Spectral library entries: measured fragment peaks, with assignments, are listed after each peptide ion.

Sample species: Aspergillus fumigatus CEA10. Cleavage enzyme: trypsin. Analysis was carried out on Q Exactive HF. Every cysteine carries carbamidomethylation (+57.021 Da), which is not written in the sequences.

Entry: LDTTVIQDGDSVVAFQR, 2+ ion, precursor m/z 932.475
1334.668, 100.0% y12; 806.451, 90.5% y7; 1093.513, 81.5% y10; 521.282, 76.1% y4; 978.494, 73.1% y9; 1221.593, 71.8% y11; 218.408, 66.6%; 229.118, 64.2% b2
512.270, 60.3% b5-H2O; 413.203, 59.7% b4-H2O; 399.186, 49.6%; 1204.583, 49.2%; 395.192, 45.7%; 300.119, 45.0%; 330.165, 39.4% b3; 620.345, 34.0% y5
185.092, 32.4%; 1205.565, 32.2%; 219.117, 27.9%; 190.060, 27.4%; 137.175, 26.6%; 159.266, 25.4%; 177.715, 23.4%
Certainty: 99%

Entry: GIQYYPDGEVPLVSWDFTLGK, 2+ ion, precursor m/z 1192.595
299.171, 100.0% b3; 1262.678, 35.7% y11; 171.112, 31.7% b2; 399.151, 31.2% int(PDGE); 143.118, 30.8% a2; 462.235, 29.8% b4; 417.212, 27.9%; 498.220, 20.0% int(PDGEV)
953.467, 19.5% y8; 1759.868, 15.8% y16; 136.076, 15.6% imm. Y; 264.134, 15.6% int(QY-CO); 680.358, 14.5% y6; 292.129, 14.2% int(QY); 698.348, 14.1% int(PLVSWD); 470.229, 12.5%
438.168, 11.8%; 565.333, 11.7% y5; 213.087, 10.0% int(PD); 270.108, 10.0% int(PDG); 204.134, 9.9% y2; 317.219, 9.9% y3; 211.144, 9.3% int(PL); 434.240, 8.9% a4
418.269, 7.8% y4; 310.210, 7.3% int(VPL); 299.138, 7.1%; 708.354, 7.0%; 1052.537, 6.8% y9; 397.242, 6.8% int(PLVS); 807.426, 6.7%; 247.108, 6.6%
597.304, 6.5% a5; 384.156, 6.5%; 580.273, 6.4%; 495.183, 5.9%; 261.158, 5.9%; 289.154, 5.8%; 625.294, 5.6% b5; 218.451, 5.6%
459.220, 5.2%; 494.202, 5.0%; 455.189, 4.8% int(QYY); 381.140, 4.8%; 796.379, 4.6%; 242.150, 4.5% int(IQ); 334.174, 4.5%; 147.537, 4.5%
657.153, 4.1%; 274.121, 4.1% int(SW); 619.253, 4.1%; 1041.537, 4.1%; 512.216, 4.0%; 1549.821, 4.0%; 371.158, 4.0%; 306.179, 3.8%
632.868, 3.7%; 271.176, 3.7% a3; 266.560, 3.5%
Certainty: 99%

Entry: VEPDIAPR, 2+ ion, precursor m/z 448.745
456.292, 100.0% y4; 201.123, 76.6% a2; 571.319, 74.1% y5; 668.372, 72.3% y6; 213.087, 50.0% int(PD); 149.024, 49.8%; 175.119, 44.2% y1; 362.026, 40.2%
361.026, 38.4%; 255.145, 31.8% y2-NH3; 343.208, 27.9% y3; 272.173, 24.5% y2; 586.333, 22.6%; 120.081, 21.5%; 244.039, 20.2%; 262.152, 18.7%
185.092, 16.8% int(PD-CO); 360.028, 16.2%; 243.080, 16.1%; 326.178, 15.1% y3-NH3; 732.766, 15.0%; 217.553, 14.4%; 167.057, 14.0%; 390.780, 13.9%
129.103, 13.4%; 158.091, 13.4% y1-NH3; 229.119, 13.0% b2; 338.184, 12.8%; 211.110, 12.3% b2-H2O; 133.609, 11.8%; 140.685, 11.6%; 201.422, 11.2%
153.782, 10.7%
Certainty: 99%

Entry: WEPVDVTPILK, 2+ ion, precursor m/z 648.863
470.334, 100.0% y4; 216.102, 97.8%; 169.134, 97.6%; 130.065, 66.2%; 785.478, 55.2% y7; 129.102, 48.3% y1-H2O; 981.596, 45.8% y9; 159.091, 40.5% imm. W
312.155, 36.9% int(PVD); 260.197, 35.2% y2; 170.060, 34.7%; 197.129, 32.1%; 299.103, 31.9%; 147.113, 29.3% y1; 288.135, 27.5% a2; 884.548, 26.2% y8
211.144, 25.8%; 225.102, 25.7%; 571.383, 24.7% y5; 512.272, 22.5% int(PVDVT); 120.081, 20.8%; 271.107, 20.6%; 324.230, 19.9% int(PIL); 136.076, 19.4%
130.086, 18.5% y1-NH3; 183.149, 17.0%; 316.124, 16.4%; 411.222, 16.3% int(PVDV); 670.453, 15.4% y6; 494.261, 12.9%; 243.112, 12.1%; 170.097, 11.4%
175.119, 10.2%; 755.410, 9.6%; 173.128, 9.3%; 253.097, 8.4%; 312.193, 8.2% int(TPI); 383.229, 8.0%; 187.088, 7.9%; 722.408, 7.6%
132.081, 7.4%; 242.187, 7.2% y2-H2O; 609.322, 6.9% int(PVDVTP); 201.123, 6.8%; 413.205, 6.5% int(DVTP); 237.124, 6.0%; 561.338, 6.0%; 171.113, 5.5%
1134.569, 5.1%; 270.123, 5.1%; 280.164, 5.1%; 226.121, 4.9%; 200.104, 4.9%; 157.097, 4.8%; 870.444, 4.8%; 526.284, 4.8%
133.086, 4.8%; 169.098, 4.5%; 181.097, 4.5%; 524.342, 4.5%; 591.311, 4.4%; 294.178, 4.3%; 562.349, 4.2%; 665.613, 4.0%
Certainty: 99%